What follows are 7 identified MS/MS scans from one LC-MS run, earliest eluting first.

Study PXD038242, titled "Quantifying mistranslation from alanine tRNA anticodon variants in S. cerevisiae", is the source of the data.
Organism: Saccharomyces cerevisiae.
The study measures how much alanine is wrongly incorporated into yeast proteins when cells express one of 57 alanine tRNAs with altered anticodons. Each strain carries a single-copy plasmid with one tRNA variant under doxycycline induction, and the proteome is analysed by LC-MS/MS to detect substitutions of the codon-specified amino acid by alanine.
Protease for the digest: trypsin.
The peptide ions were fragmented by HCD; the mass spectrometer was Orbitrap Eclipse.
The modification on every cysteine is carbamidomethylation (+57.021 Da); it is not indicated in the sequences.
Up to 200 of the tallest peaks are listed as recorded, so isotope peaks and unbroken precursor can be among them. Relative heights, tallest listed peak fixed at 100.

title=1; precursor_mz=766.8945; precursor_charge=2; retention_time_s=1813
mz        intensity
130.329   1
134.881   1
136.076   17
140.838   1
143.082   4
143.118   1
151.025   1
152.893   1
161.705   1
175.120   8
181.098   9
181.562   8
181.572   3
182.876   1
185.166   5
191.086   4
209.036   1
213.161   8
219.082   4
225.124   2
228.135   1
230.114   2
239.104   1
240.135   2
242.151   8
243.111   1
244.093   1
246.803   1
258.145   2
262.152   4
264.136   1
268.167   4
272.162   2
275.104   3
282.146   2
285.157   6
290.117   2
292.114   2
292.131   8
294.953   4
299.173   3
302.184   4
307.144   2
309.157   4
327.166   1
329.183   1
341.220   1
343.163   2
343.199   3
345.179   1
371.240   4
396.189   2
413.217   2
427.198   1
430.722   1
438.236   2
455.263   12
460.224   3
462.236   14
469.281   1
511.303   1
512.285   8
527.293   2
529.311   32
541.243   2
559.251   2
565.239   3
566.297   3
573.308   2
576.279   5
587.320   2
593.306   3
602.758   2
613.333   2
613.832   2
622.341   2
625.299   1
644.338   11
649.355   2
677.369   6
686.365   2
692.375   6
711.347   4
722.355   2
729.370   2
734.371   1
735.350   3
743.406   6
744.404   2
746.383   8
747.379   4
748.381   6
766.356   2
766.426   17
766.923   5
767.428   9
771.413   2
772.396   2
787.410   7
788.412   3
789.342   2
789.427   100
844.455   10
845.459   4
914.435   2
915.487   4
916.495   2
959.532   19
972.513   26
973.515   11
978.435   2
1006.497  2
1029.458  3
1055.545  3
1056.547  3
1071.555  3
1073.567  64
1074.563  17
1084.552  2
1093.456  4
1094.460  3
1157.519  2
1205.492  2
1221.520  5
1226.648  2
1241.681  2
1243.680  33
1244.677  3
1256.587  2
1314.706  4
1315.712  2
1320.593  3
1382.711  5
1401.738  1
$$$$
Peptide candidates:
1) SMAK[Acetyl]TGATVGSEPVR: near certain, 99%
Annotation: 1073.567: y11, 1243.680: y12, 972.513: y10, 1074.563: y11 13C, 644.338: y6, 973.515: y10 13C, 844.455: y8, 175.120: y1, 743.406: y7, 219.082: b2, 1314.706: y13, 915.487: y9, 845.459: y8 13C, 371.240: y3, 191.086: a2, 1056.547: y11-17, 1244.677: y12 13C, 460.224: b4, 343.199: internal AK[Acetyl]T, 1055.545: y11-18, 613.832: y12-17^2, 916.495: y9 13C, 1226.648: y12-17, 744.404: y7 13C, 240.135: internal TVG-18, 272.162: internal ATV, 258.145: internal TVG, 1315.712: y13 13C, 290.117: b3, 587.320: y5, 613.333: y12-18^2, 622.341: y12^2, 230.114: internal TGA, 143.118: imm K(ac), 329.183: internal K[Acetyl]TG, 345.179: internal TVGS

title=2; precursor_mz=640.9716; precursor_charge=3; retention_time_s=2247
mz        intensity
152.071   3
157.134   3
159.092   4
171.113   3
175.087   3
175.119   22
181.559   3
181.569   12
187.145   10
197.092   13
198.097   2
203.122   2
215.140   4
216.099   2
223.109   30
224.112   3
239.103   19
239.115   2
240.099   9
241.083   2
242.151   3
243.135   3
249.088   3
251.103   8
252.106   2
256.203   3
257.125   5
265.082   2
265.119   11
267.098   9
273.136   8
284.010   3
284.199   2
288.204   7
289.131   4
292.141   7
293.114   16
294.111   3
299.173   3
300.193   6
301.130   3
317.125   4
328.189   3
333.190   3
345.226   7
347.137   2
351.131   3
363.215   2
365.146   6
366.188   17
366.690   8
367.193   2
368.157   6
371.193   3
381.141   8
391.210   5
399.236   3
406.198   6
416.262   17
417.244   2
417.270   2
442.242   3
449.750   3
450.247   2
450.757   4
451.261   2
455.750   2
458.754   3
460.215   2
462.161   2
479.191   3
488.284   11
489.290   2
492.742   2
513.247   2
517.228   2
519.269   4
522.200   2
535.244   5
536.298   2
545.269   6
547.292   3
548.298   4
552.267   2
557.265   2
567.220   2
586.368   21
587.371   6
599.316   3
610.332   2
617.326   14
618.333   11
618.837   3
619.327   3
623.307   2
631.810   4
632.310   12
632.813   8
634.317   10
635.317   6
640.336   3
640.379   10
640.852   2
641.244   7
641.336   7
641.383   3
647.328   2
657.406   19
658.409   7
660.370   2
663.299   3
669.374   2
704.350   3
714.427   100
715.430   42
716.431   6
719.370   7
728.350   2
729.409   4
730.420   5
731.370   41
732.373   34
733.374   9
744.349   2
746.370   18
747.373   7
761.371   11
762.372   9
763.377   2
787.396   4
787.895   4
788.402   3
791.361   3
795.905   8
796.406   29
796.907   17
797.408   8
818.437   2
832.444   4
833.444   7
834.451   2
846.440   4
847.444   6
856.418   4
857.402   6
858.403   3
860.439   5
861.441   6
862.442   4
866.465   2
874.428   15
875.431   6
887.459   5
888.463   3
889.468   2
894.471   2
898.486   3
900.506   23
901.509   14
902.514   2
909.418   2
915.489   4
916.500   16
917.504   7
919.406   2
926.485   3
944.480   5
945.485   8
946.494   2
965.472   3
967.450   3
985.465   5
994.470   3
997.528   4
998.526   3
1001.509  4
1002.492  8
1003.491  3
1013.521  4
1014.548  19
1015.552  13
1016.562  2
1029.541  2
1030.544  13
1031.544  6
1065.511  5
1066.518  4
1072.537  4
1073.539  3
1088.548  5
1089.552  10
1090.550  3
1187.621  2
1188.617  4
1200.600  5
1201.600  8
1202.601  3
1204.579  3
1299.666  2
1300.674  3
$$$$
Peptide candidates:
1) YELEQQQQQEEAELR: near certain, 99%
Annotation: 175.119: y1, 746.370: y6, 293.114: b2, 874.428: y7, 617.326: y5, 618.333: y5 13C, 265.119: a2, 488.284: y4, 1002.492: y8, 288.204: y2, 747.373: y6 13C, 857.402: y7-17, 875.431: y7 13C, 406.198: b3, 985.465: y8-17, 535.244: b4, 856.418: y7-18, 663.299: b5, 858.403: y7-17 13C, 791.361: b6, 599.316: y5-18, 1003.491: y8 13C, 399.236: y3-18, 557.265: y9-17^2, 517.228: b4-18, 417.244: y3, 492.742: y8-18^2, 489.290: y4 13C

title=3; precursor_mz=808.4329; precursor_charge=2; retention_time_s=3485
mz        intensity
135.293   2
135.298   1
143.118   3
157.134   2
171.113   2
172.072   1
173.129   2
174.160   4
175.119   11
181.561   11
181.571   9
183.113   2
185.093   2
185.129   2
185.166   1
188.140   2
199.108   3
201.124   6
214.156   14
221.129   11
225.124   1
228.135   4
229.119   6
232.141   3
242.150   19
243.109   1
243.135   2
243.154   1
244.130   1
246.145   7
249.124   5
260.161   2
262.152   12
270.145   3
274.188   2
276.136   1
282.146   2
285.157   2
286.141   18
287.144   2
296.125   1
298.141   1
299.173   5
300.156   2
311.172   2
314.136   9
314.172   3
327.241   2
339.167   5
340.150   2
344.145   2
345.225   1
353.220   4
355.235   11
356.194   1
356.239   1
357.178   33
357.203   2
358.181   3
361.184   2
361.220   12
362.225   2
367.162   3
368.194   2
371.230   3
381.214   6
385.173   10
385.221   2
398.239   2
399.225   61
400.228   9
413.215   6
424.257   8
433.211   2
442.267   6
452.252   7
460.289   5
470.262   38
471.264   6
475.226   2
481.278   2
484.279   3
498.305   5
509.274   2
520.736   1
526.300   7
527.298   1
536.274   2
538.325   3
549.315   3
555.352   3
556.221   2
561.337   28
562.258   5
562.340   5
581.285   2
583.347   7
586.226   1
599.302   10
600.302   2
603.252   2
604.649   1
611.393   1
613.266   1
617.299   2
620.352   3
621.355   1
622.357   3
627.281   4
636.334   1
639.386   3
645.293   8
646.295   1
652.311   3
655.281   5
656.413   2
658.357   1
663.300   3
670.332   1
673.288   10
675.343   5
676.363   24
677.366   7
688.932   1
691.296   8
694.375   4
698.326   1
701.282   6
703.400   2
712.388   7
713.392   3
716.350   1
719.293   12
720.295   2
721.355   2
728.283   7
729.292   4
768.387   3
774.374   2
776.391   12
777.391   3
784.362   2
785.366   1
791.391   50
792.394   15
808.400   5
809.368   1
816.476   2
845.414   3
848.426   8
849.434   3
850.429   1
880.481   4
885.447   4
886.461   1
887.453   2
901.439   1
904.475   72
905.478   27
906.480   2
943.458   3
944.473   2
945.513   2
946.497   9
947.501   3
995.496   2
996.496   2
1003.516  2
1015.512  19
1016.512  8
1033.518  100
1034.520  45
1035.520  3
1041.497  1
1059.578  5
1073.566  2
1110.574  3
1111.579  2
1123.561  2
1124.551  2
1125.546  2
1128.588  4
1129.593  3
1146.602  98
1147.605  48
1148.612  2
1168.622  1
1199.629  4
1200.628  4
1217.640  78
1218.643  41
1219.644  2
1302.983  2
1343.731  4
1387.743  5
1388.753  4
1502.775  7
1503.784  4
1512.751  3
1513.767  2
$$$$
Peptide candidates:
1) IDK[Acetyl]ALELDDTVVSR: near certain, 99%
Annotation: 1033.518: y9, 1146.602: y10, 1217.640: y11, 904.475: y8, 399.225: b3, 791.391: y7, 1147.605: y10 13C, 1034.520: y9 13C, 1218.643: y11 13C, 470.262: b4, 357.178: internal DK[Acetyl]A, 561.337: y5, 905.478: y8 13C, 676.363: y6, 1015.512: y9-18, 242.150: internal K[Acetyl]A, 286.141: internal DK[Acetyl], 792.394: y7 13C, 214.156: internal K[Acetyl]A-28, 262.152: y2, 361.220: y3, 355.235: internal K[Acetyl]AL, 175.119: y1, 400.228: b3 13C, 1016.512: y9-18 13C, 1502.775: y13, 677.366: y6 13C, 452.252: b4-18, 583.347: b5, 712.388: b6, 442.267: a4, 471.264: b4 13C, 201.124: a2, 229.119: b2, 381.214: b3-18, 562.340: y5 13C, 460.289: y4, 1387.743: y12, 1503.784: y13 13C, 1199.629: y11-18, 1388.753: y12 13C, 694.375: y12^2, 1128.588: y10-18, 1200.628: y11-18 13C, 358.181: internal DK[Acetyl]A 13C, 143.118: imm K(ac), 484.279: internal K[Acetyl]ALE, 371.230: a3, 555.352: a5, 1129.593: y10-18 13C, 1035.520: y9 13C2, 713.392: b6 13C, 314.172: internal ALE, 185.129: internal AL, 887.453: y8-17, 157.134: internal AL-28, 287.144: internal DK[Acetyl] 13C, 362.225: y3 13C, 1219.644: y11 13C2, 344.145: internal LDD, 1148.612: y10 13C2, 243.135: internal LE, 906.480: y8 13C2, 658.357: y6-18, 886.461: y8-18, 243.154: internal K[Acetyl]A 13C, 225.124: internal LE-18, 356.239: internal K[Acetyl]AL 13C

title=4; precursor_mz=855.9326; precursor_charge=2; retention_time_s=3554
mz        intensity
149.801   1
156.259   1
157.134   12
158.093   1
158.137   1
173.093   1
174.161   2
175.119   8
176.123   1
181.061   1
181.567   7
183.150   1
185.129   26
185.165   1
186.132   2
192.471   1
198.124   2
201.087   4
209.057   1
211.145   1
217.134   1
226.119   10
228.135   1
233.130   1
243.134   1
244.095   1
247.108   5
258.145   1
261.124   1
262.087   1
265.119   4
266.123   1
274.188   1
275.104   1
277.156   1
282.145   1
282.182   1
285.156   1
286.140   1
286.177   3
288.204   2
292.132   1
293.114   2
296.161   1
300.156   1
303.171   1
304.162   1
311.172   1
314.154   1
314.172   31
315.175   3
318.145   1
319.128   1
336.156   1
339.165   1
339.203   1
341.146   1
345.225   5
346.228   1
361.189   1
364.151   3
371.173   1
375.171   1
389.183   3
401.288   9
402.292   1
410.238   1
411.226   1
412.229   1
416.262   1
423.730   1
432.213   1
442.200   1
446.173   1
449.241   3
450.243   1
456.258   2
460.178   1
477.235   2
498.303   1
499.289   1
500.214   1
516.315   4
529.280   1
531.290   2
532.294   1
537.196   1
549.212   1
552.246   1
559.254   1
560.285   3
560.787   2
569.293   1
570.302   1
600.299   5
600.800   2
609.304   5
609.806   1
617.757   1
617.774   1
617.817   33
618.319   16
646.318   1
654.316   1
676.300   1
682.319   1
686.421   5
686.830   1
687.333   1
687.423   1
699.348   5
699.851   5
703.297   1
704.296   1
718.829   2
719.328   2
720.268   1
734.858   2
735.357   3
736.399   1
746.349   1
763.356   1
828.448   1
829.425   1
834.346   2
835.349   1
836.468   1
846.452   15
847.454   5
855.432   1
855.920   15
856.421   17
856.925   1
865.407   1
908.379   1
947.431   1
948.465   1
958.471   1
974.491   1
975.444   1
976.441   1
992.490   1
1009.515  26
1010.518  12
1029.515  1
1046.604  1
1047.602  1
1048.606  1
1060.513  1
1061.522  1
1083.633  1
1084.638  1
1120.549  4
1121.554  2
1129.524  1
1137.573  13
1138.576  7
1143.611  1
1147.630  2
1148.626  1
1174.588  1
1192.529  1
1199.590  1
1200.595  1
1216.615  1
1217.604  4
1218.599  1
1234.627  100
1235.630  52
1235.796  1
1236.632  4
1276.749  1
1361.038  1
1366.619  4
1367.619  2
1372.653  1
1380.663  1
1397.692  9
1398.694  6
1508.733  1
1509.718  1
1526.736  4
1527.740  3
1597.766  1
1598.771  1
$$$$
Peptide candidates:
1) LAEYPQYCK[Acetyl]DLLR: near certain, 99%
Annotation: 1234.627: y9, 1235.630: y9 13C, 617.817: y9^2, 314.172: b3, 1009.515: y7, 185.129: b2, 618.319: y9^2 13C, 846.452: y6, 1137.573: y8, 1010.518: y7 13C, 157.134: a2, 226.119: internal PQ, 401.288: y3, 1397.692: y10, 175.119: y1, 1138.576: y8 13C, 1398.694: y10 13C, 609.304: y9-17^2, 847.454: y6 13C, 686.421: y5, 699.348: y10^2, 699.851: y10^2 13C, 1120.549: y8-17, 1526.736: y11, 265.119: internal EY-28, 516.315: y4, 201.087: internal AE, 1236.632: y9 13C2, 1217.604: y9-17, 449.241: a4, 560.285: y8-18^2, 389.183: internal YPQ, 364.151: internal AEY, 1527.740: y11 13C, 286.177: a3, 315.175: b3 13C, 834.346: internal PQYCK[Acetyl]D, 560.787: y8-18^2 13C, 288.204: y2, 1121.554: y8-17 13C, 477.235: b4, 198.124: internal PQ-28, 293.114: internal EY, 186.132: b2 13C, 569.293: y8^2, 1509.718: y11-17, 609.806: y9-17^2 13C, 1508.733: y11-18, 1218.599: y9-17 13C, 1216.615: y9-18, 402.292: y3 13C, 261.124: internal YP, 687.423: y5 13C, 233.130: internal YP-28, 1597.766: y12, 1598.771: y12 13C, 835.349: internal PQYCK[Acetyl]D 13C, 450.243: a4 13C, 275.104: internal EY-18, 296.161: b3-18, 446.173: internal CK[Acetyl]D, 549.212: internal PQYC, 829.425: y6-17, 258.145: internal K[Acetyl]D-28, 158.093: y1-17, 423.730: y6^2, 499.289: y4-17, 828.448: y6-18, 559.254: internal CK[Acetyl]DL, 498.303: y4-18, 266.123: internal EY-28 13C, 552.246: internal YPQY, 1380.663: y10-17, 992.490: y7-17, 865.407: b7, 176.123: y1 13C, 173.093: internal AE-28, 158.137: a2 13C, 292.132: internal QY, 286.140: internal K[Acetyl]D

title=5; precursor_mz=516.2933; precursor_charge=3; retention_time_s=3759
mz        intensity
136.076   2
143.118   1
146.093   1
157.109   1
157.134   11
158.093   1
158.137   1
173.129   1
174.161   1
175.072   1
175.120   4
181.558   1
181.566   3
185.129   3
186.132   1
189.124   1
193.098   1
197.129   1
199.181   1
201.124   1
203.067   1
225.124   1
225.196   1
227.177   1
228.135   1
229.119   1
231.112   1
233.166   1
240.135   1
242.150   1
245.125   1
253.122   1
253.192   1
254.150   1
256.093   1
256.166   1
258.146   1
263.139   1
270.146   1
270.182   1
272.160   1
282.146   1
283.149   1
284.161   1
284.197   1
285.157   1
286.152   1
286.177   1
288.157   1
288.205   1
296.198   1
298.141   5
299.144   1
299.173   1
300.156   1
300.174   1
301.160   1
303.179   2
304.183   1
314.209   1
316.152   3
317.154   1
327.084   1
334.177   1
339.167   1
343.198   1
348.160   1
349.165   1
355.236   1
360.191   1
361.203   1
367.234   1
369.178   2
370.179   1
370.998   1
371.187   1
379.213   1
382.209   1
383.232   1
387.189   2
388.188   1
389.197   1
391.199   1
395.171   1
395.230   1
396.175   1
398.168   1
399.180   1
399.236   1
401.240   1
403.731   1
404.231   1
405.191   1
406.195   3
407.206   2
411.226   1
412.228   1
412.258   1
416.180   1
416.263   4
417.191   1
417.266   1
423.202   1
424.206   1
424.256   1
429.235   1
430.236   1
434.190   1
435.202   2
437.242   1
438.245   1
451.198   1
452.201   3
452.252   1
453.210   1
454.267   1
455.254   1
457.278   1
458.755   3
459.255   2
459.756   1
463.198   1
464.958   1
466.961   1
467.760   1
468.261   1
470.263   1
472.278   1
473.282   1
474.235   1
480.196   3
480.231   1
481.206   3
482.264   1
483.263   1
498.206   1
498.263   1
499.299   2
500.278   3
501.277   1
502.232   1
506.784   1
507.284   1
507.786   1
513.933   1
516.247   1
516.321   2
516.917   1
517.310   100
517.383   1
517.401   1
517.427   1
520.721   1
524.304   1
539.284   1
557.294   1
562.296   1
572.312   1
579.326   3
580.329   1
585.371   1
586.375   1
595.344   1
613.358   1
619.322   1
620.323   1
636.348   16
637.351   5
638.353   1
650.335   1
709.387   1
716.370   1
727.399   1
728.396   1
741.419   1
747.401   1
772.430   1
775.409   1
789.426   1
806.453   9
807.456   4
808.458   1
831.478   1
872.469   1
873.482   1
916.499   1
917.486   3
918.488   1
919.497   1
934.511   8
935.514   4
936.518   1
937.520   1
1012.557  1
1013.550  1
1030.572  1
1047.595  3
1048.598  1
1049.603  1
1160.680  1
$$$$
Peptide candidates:
1) AIDSLIQK[Acetyl]GYLQR: near certain, 99%
Annotation: 636.348: y5, 157.134: a2, 806.453: y6, 934.511: y7, 298.141: internal IDS-18, 637.351: y5 13C, 175.120: y1, 807.456: y6 13C, 935.514: y7 13C, 416.263: y3, 185.129: b2, 579.326: y4, 1047.595: y8, 917.486: y7-17, 500.278: b5, 316.152: internal IDS, 303.179: y2, 136.076: imm Y, 387.189: b4, 369.178: b4-18, 482.264: b5-18, 429.235: internal IDSL, 1048.598: y8 13C, 300.156: b3, 242.150: internal IQ, 936.518: y7 13C2, 638.353: y5 13C2, 918.488: y7-17 13C, 472.278: a5, 403.731: y6^2, 282.146: b3-18, 580.329: y4 13C, 467.760: y7^2, 203.067: internal DS, 173.129: internal SL-28, 158.137: a2 13C, 299.144: internal IDS-18 13C, 299.173: internal QK[Acetyl], 808.458: y6 13C2, 201.124: internal SL, 613.358: b6, 158.093: y1-17, 524.304: y8^2, 483.263: b5-18 13C, 286.152: y2-17, 501.277: b5 13C, 417.266: y3 13C, 228.135: internal K[Acetyl]G, 468.261: y7^2 13C, 619.322: y5-17, 370.179: b4-18 13C, 199.181: internal LI-28, 391.199: internal K[Acetyl]GY, 399.236: y3-17, 1049.603: y8 13C2, 317.154: internal IDS 13C, 412.258: internal IQK[Acetyl], 229.119: internal ID, 314.209: internal SLI, 1030.572: y8-17, 430.236: internal IDSL 13C, 404.231: y6^2 13C, 227.177: internal LI, 175.072: internal DS-28, 473.282: a5 13C, 595.344: b6-18, 143.118: imm K(ac), 919.497: y7-17 13C2, 304.183: y2 13C, 355.236: internal LIQ, 334.177: internal GYL, 1160.680: y9, 741.419: b7, 789.426: y6-17, 620.323: y5-17 13C, 562.296: y4-17, 157.109: y1-18, 300.174: internal QK[Acetyl] 13C, 283.149: b3-18 13C, 186.132: b2 13C, 301.160: b3 13C, 272.160: a3, 937.520: y7 13C3, 296.198: internal SLI-18

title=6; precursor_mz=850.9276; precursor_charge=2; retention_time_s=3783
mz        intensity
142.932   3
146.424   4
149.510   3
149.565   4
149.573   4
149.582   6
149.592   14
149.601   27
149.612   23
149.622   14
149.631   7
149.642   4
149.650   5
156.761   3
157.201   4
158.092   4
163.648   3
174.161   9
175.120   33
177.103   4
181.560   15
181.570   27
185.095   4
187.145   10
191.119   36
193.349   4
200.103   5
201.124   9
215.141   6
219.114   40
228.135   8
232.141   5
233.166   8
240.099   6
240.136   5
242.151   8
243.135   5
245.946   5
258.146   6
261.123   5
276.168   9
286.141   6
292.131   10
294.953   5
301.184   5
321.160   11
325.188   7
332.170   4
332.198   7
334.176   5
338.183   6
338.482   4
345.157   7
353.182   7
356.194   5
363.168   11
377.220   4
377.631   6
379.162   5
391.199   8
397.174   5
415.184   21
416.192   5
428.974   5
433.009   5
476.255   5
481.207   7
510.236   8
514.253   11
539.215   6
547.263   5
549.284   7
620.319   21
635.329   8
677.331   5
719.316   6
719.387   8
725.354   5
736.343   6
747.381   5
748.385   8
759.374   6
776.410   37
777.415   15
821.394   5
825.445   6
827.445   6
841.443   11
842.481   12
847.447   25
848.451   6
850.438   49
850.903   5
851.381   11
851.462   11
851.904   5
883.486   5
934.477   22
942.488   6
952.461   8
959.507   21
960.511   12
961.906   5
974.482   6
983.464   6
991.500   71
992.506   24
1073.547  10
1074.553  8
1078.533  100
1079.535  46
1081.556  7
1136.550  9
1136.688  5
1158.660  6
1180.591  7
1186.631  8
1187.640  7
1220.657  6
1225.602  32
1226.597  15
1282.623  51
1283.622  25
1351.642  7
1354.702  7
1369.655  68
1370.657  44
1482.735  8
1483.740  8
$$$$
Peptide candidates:
1) AFISGFSGSAGVACITR: near certain, 99%
Annotation: 1078.533: y11, 991.500: y10, 1369.655: y14, 1282.623: y13, 1079.535: y11 13C, 1370.657: y14 13C, 219.114: b2, 776.410: y7, 191.119: a2, 175.120: y1, 1225.602: y12, 847.447: y8, 1283.622: y13 13C, 992.506: y10 13C, 934.477: y9, 620.319: y5, 1226.597: y12 13C, 777.415: y7 13C, 292.131: internal SGF, 187.145: internal IT-28, 201.124: internal IS, 276.168: y2, 228.135: internal AGV, 1482.735: y15, 1483.740: y15 13C, 719.387: y6, 1351.642: y14-18, 549.284: y4, 345.157: internal ACI, 332.198: b3, 974.482: y10-17, 215.141: internal IT, 258.146: internal ISG, 848.451: y8 13C, 379.162: internal SGFS, 476.255: b5, 240.136: internal ISG-18, 158.092: y1-17

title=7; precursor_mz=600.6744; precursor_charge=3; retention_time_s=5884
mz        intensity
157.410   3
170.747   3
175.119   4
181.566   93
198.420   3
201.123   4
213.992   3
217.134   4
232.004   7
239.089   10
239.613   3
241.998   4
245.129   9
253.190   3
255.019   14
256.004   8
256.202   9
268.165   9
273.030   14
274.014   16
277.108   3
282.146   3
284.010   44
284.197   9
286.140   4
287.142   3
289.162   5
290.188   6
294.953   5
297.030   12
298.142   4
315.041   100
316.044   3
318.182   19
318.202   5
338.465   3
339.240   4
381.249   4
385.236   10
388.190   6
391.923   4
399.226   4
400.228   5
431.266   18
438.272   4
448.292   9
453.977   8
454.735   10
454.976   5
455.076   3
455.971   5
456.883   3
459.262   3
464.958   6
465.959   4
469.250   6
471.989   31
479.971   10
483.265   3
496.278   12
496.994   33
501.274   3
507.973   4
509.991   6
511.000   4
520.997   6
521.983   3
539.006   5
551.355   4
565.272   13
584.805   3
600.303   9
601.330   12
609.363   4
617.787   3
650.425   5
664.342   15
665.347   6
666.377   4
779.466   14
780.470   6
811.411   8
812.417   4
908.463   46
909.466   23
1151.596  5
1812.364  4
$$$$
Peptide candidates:
1) K[Acetyl]IPGLVELPFVFENR: near certain, 99%
Annotation: 908.463: y7, 909.466: y7 13C, 664.342: y5, 779.466: b7, 565.272: y4, 454.735: y7^2, 256.202: a2, 284.197: b2, 811.411: y6, 780.470: b7 13C, 665.347: y5 13C, 650.425: b6, 289.162: y2, 551.355: b5, 175.119: y1, 812.417: y6 13C, 609.363: b11-18^2, 381.249: b3, 438.272: b4